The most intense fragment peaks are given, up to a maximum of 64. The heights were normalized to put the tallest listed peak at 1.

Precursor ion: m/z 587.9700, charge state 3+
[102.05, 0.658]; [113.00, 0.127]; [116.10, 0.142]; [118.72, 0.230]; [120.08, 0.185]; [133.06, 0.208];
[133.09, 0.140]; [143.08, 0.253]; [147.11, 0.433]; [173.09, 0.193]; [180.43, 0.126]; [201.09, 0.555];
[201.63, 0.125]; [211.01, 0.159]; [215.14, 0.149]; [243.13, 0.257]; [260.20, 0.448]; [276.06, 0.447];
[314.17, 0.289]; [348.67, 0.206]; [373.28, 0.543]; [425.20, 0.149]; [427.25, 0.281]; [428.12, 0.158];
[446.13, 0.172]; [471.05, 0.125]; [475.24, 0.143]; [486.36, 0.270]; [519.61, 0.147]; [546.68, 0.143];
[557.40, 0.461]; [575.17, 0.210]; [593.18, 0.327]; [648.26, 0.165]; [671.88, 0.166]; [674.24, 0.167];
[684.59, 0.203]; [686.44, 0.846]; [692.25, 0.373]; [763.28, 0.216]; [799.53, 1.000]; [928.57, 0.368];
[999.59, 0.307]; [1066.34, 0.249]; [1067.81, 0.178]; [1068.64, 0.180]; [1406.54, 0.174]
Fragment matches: y(1) +K 147.11, y(2) +L 260.20, y(3) +L 373.28, y(4) +L 486.36, y(5) +A 557.40, y(6) +E 686.44, y(7) +L 799.53, y(8) +E 928.57, y(9) +A 999.59, b(2) +DC(cam) 276.06, b(5) +STE 593.18, b(6) +V 692.25, b(7) +A 763.28, b(4)-H2O 446.13, b(5)-H2O 575.17, b(6)-H2O 674.24, internal-AA 143.08, internal-AE-CO 173.09, internal-AE 201.09, internal-EL-CO 215.14, internal-EL 243.13, internal-AEL 314.17, internal-LEAL 427.25, immonium E 102.05
Best hit: DC(cam)STEVAAELEALLLK - 0.99
PTMs: carbamidomethylation on C2
Mass error: +0.9 ppm
Explained intensity: 71%
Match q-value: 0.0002
Protein match: Uncharacterized protein (AXG93_1881s1240, A0A176W5B2)
Taxon: Marchantia polymorpha
Residues the ladder does not order: D1-C2, S3-E5

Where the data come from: The sample material stems from Marchantia polymorpha. The sample: run type: fraction series; material: thallus with rhizoids; pooled conditions: Tak-1, Tak-2, Mpfer-1, Mpmri-1; extract: strong cation exchange fractionation; fraction: SCX fraction 6. The proteins underwent trypsin digestion. Instrument = Q Exactive Plus; fragmentation = HCD.